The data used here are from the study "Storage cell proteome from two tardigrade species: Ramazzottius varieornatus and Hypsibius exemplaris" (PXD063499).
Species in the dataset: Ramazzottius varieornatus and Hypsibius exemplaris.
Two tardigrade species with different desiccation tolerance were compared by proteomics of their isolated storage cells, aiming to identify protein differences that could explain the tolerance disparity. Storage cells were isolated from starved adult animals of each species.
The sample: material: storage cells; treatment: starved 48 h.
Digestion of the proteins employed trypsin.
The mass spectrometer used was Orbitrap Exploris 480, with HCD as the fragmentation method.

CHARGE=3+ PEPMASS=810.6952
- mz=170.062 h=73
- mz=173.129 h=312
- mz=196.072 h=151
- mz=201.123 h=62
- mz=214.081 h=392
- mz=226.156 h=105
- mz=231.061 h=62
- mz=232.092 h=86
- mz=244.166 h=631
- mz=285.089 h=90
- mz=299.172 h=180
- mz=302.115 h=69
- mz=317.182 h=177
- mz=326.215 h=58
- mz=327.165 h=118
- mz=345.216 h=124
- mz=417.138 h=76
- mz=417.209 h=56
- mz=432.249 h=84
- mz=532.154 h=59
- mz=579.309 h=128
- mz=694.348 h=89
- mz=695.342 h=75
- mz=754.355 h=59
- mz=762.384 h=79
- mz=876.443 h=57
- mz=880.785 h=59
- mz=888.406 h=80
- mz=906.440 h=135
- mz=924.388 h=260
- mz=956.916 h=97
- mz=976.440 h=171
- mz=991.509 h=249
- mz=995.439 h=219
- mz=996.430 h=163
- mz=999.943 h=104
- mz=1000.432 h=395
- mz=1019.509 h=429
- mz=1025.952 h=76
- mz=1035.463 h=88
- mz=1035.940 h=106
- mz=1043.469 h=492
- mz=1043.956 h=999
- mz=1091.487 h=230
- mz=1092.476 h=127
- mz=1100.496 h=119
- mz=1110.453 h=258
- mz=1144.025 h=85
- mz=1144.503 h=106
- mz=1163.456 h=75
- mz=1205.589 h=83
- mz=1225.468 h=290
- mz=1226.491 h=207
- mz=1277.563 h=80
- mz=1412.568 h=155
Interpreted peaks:
mz,ion
244.166,y2
345.216,y3
432.249,y4
579.309,y5
694.348,y6
924.388,y8
995.439,y9
1110.453,y10
1225.468,y11
999.943,y18(2+)
1043.469,y19(2+)
232.092,b3
762.384,b8
906.440,b10
1019.509,b11
1205.589,b12
226.156,y2-H2O
1091.487,y20-NH3(2+)
214.081,b3-H2O
327.165,b4-H2O
888.406,b10-H2O
173.129,SI-CO internal
201.123,SI internal
231.061,DD internal
302.115,WD internal
417.138,WDD internal
Match: GSSISSSRGSIWDDADDDFSTPK, probability 0.99
Mods: none | Precursor error: +0.8 ppm | Matched intensity: 53% | Bonds covered: 15 of 22 | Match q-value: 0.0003 | Protein match: Metalloendopeptidase (RvY_04440-1, A0A1D1UYF1) | Location: 47-69 | Taxon: Ramazzottius varieornatus | Precursor neutral mass: 2429.064 Da | Order not shown by the fragments: G1-S3, S6-R8, G9-S10, P22-K23